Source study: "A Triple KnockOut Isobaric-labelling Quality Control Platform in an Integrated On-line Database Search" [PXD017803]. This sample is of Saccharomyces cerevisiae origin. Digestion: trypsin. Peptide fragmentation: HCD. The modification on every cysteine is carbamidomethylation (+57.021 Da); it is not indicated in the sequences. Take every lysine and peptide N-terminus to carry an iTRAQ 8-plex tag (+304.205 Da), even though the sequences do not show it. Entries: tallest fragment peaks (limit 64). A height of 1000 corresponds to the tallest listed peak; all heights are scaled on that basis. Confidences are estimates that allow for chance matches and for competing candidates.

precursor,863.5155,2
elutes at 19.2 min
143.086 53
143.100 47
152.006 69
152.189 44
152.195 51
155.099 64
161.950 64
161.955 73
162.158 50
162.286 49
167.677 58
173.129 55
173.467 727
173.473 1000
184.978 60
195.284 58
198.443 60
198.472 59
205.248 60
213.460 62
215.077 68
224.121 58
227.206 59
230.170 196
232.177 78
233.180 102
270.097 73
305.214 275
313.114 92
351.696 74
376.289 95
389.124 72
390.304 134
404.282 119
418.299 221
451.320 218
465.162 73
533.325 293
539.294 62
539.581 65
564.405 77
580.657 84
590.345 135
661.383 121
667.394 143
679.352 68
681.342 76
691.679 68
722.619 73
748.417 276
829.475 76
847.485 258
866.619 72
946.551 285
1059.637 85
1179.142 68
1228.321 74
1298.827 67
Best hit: IDQSVVISEK 0.99
PTMs: only the fixed ones | Formula: C62[13C]14H132N18[15N]2O24 | Precursor error: +1.8 ppm | Explained intensity: 33% | Bond coverage: 8 of 9 | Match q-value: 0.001 | From protein: ATP-dependent RNA helicase MSS116, mitochondrial (MSS116, P15424) | Species: Saccharomyces cerevisiae | Observed mass: 1725.016 Da | Stretches of unproven order: S8-E9
Assigned peaks:
ion	m/z
tag ion	305.214
a(1)	390.304
b(1)	418.299
y(1)	451.320
b(2)	533.325
b(3)	661.383
y(3)	667.394
b(4)	748.417
b(5)-H2O	829.475
b(5)	847.485
b(6)	946.551
b(7)	1059.637